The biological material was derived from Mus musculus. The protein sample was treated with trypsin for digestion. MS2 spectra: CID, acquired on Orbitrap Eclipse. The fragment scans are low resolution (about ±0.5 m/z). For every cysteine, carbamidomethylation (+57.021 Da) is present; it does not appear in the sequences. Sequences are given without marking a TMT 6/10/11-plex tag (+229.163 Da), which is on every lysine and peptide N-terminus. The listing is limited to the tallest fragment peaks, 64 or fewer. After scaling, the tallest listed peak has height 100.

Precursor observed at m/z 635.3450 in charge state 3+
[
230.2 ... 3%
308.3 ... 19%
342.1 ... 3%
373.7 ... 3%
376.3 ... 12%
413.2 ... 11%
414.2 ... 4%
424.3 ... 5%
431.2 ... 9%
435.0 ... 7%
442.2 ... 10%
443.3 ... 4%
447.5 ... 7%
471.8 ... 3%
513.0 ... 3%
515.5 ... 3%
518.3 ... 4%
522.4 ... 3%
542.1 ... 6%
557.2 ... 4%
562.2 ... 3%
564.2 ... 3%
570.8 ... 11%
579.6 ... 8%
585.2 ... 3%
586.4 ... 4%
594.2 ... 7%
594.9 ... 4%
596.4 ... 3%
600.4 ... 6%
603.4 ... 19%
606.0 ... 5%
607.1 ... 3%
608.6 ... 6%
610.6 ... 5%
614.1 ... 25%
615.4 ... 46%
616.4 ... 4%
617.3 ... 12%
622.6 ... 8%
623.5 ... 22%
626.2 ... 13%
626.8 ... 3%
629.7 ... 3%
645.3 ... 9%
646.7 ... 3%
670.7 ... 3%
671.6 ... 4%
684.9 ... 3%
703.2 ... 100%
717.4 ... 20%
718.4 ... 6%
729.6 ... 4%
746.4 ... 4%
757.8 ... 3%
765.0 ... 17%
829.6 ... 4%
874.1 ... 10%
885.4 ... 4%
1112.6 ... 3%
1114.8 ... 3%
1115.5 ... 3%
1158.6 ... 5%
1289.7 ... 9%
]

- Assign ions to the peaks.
  308.3	y4 2+
373.7	y5 2+
376.3	y1
431.2	y6 2+
471.8	b8 2+
518.3	y3
522.4	b9 2+
570.8	b10-H2O 2+
579.6	b10 2+
615.4	y4
616.4	y4 isotope
645.3	b11 2+
684.9	b12-H2O 2+
717.4	b5
718.4	b5 isotope
746.4	y5
765.0	b14 2+
885.4	b7
1158.6	b10
1289.7	b11

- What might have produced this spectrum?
  EVSTAPAGTDMPAAK
Confidence: 99%
Not ruled out: none in contention

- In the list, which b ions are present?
  b5, b7, b8, b9, b10, b11 and b14.

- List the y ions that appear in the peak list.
  y1, y3, y4, y5 and y6.

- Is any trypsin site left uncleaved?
  No missed cleavages.